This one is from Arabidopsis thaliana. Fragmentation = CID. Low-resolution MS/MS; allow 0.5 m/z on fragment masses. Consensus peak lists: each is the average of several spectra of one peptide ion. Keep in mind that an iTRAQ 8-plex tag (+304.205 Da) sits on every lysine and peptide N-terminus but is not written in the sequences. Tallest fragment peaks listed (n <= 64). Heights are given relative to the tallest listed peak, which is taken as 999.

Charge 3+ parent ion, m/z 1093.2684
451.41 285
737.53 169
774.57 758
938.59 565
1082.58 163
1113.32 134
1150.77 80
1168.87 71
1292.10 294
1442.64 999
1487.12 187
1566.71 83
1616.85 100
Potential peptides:
1) KLTESPGLINSSPYEDGWMIK [90%]
Modifications: only the fixed ones
Explained intensity: 87%
Cleavages seen: 8 of 20
Order not shown by the fragments: L2-I9, P13-E15, G17-W18, M19-I20
Peak labels: 451.41 -> y1; 737.53 -> b1; 774.57 -> b9(2+); 938.59 -> y5; 1113.32 -> b15(2+); 1150.77 -> b5-NH3; 1292.10 -> b18(2+); 1442.64 -> y9; 1616.85 -> y11